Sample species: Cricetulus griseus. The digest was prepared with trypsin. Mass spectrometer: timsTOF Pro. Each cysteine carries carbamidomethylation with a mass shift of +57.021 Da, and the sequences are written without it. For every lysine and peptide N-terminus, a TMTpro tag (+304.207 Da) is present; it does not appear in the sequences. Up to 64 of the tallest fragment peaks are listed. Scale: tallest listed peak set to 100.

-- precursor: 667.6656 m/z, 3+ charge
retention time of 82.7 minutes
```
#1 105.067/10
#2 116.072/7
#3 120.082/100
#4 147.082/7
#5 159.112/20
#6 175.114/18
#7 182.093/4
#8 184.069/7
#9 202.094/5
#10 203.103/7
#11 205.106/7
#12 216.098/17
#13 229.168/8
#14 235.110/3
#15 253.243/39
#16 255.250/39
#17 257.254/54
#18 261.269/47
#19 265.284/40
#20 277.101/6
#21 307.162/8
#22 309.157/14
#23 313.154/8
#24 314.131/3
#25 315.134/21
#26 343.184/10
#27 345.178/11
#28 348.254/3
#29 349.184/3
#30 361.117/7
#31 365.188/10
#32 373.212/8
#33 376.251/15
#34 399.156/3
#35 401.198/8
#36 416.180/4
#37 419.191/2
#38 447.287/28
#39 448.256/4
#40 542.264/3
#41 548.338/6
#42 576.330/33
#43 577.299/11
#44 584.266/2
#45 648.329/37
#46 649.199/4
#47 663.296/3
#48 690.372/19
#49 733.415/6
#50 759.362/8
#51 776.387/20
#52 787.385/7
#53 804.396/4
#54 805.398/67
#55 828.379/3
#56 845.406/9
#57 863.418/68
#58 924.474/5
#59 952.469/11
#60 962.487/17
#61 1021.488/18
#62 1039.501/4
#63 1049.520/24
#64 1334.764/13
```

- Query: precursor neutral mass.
  It comes to 1999.975 Da, via (m/z − 1.00728) × 3.

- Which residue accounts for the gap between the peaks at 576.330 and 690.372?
  With a residue mass of 114.043, asparagine (N) matches the gap of 114.042.

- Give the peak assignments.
  349.18 (y3 +SSR), 448.26 (y4 +V), 577.30 (y5 +E), 648.33 (y6 +A), 776.39 (y7 +Q), 863.42 (y8 +S), 962.49 (y9 +V), 1049.52 (y10 +S), 376.25 (b1 +A), 447.29 (b2 +A), 576.33 (b3 +E), 690.37 (b4 +N), 805.40 (b5 +D), 952.47 (b6 +F), 1039.50 (b7 +S), 759.36 (y7-NH3), 845.41 (y8-H2O), 787.39 (b5-H2O), 1021.49 (b7-H2O), 348.25 (a1), 548.34 (a3), 924.47 (a6), 216.10 (internal-SQ), 416.18 (internal-SQAE), 120.08 (F immonium)

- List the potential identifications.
  AAENDFSVSQAEVSSR
Match confidence: 99%